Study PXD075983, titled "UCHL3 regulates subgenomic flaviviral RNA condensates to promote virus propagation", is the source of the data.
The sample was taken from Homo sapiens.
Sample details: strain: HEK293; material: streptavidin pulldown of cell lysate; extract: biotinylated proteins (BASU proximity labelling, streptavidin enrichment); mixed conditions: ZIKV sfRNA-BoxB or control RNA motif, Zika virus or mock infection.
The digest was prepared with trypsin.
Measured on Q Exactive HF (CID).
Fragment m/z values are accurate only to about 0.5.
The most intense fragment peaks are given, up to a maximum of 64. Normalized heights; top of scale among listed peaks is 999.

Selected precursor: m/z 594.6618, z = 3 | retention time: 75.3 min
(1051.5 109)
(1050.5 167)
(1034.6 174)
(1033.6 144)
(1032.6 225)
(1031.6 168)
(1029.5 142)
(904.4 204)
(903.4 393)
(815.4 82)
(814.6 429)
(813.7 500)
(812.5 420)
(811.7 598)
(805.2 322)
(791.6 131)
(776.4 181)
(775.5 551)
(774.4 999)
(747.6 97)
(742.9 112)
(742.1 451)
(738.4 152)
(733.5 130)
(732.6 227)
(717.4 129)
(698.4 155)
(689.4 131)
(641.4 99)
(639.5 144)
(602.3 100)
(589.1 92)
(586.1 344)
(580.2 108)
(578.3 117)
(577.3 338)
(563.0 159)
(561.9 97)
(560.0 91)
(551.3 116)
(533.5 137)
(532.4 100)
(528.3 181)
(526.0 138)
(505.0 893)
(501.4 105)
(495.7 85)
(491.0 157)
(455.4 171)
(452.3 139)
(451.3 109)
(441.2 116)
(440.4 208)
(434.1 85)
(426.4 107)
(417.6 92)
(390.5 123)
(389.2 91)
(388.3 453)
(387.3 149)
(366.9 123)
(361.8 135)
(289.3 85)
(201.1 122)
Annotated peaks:
289.3 → y(2)
388.3 → y(3)
501.4 → y(4)
602.3 → y(5)
717.4 → y(6)
774.4 → y(7)
903.4 → y(8)
452.3 → y(8)++
1050.5 → y(9)
526.0 → y(9)++
742.1 → y(10)++
791.6 → y(11)++
201.1 → b(2)
366.9 → b(4)++
440.4 → b(5)++
505.0 → b(6)++
533.5 → b(7)++
641.4 → b(9)++
747.6 → b(11)++
738.4 → b(11)-H2O++
389.2 → y(3) isotope
775.5 → y(7) isotope
904.4 → y(8) isotope
1051.5 → y(9) isotope
Proposed peptides: {"AEVK[+304.2071]FEGDTLVNR": "99%"}
Modifications: a TMTpro tag on K4
Error: -0.5 ppm
Share of listed intensity explained: 45%
Stretches of unproven order: A1-E2, N12-R13